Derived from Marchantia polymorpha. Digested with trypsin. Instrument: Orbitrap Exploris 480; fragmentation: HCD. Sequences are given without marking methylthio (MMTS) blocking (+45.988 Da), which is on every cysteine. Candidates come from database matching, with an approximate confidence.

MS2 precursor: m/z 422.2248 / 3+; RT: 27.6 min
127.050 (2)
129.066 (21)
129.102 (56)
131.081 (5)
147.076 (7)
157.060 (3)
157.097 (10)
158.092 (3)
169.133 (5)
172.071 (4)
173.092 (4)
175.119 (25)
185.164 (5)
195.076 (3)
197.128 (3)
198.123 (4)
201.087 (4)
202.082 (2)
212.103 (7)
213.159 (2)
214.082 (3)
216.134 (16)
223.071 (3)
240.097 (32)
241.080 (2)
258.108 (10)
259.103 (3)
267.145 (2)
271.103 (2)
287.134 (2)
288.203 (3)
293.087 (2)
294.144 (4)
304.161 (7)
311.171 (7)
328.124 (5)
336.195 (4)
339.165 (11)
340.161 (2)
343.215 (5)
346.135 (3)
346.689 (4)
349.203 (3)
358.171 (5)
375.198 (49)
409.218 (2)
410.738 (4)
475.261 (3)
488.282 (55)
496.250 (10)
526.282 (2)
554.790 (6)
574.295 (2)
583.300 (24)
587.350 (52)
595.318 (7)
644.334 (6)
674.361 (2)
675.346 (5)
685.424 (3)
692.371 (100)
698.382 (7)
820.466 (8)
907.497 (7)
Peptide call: VGGGSSKPVSSFR
Confidence: 99%
Modified residues: none; Matched intensity: 48%; Bond coverage: 10 of 12; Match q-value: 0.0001; Protein's organism: Marchantia polymorpha; Precursor neutral mass: 1263.653 Da
Peak annotations:
y1	175.119
y3	409.218
y4	496.250
y5	595.318
y6	692.371
y6^2	346.689
y7	820.466
y7^2	410.738
y8	907.497
y10^2	526.282
y11^2	554.790
y12^2	583.300
b2	157.097
b5	358.171
y1-NH3	158.092
y6-H2O	674.361
y6-NH3	675.346
y12-H2O^2	574.295
b5-H2O	340.161
a2	129.102
int PV-CO	169.133
int GGG	172.071
int PV	197.128
int SK-H2O	198.123
int GGS	202.082
int SK	216.134
int GGGS	259.103